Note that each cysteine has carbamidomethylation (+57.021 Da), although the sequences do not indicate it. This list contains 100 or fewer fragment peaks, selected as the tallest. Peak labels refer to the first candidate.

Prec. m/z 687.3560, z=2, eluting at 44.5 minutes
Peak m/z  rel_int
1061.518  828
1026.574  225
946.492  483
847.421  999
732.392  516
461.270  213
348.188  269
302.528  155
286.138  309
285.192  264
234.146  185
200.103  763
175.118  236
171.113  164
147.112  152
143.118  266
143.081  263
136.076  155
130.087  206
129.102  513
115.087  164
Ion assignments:
y1: 175.118
y8: 732.392
y9: 847.421
y10: 946.492
y11: 1061.518
b2: 143.081
b3: 200.103
a2: 115.087
GL-CO internal: 143.118
GL internal: 171.113
GLD internal: 286.138
Proposed peptides:
  AAGLDVDGTGISAAR (prob. 99%)
Precursor mass error: +2.0 ppm | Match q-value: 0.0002 | Precursor neutral mass: 1372.697 Da

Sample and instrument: Source organism: Microbacterium sp. Sample conditions: strain: HG3. Protein cleavage by trypsin. Spectra were acquired on Q Exactive HF.